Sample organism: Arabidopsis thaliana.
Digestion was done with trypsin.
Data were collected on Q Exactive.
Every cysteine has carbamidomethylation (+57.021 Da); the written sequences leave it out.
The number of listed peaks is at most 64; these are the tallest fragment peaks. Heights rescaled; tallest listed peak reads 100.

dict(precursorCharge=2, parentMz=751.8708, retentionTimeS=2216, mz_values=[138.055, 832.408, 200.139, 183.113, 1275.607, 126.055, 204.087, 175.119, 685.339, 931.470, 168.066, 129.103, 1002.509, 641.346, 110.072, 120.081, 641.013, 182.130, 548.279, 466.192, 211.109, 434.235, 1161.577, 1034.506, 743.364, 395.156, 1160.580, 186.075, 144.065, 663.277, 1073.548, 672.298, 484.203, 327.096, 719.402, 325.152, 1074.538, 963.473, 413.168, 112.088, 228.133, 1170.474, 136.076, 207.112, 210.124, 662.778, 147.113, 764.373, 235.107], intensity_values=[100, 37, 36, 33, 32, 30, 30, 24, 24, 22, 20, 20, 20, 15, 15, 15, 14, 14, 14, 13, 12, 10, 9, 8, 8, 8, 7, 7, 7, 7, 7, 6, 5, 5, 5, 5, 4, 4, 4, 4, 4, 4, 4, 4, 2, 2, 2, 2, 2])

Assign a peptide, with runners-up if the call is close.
{"QVDSAAVFHNASTR": "high"}

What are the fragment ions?
175.119 [y1], 434.235 [y4], 548.279 [y5], 685.339 [y6], 832.408 [y7], 931.470 [y8], 1002.509 [y9], 1073.548 [y10], 1160.580 [y11], 1275.607 [y12], 228.133 [b2], 210.124 [b2-H2O], 211.109 [b2-NH3], 325.152 [b3-H2O], 413.168 [b4-NH3], 484.203 [b5-NH3], 200.139 [a2], 743.364 [precursor-NH3^2+], 110.072 [imm. H], 112.088 [imm. R-NH3], 120.081 [imm. F], 1161.577 [y11 isotope]

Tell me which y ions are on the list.
y1, y4, y5, y6, y7, y8, y9, y10, y11 and y12.

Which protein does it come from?
Delta-1-pyrroline-5-carboxylate synthase A (P5CSA, P54887), residues 642 to 655; it is shared, with other genes numbering 6.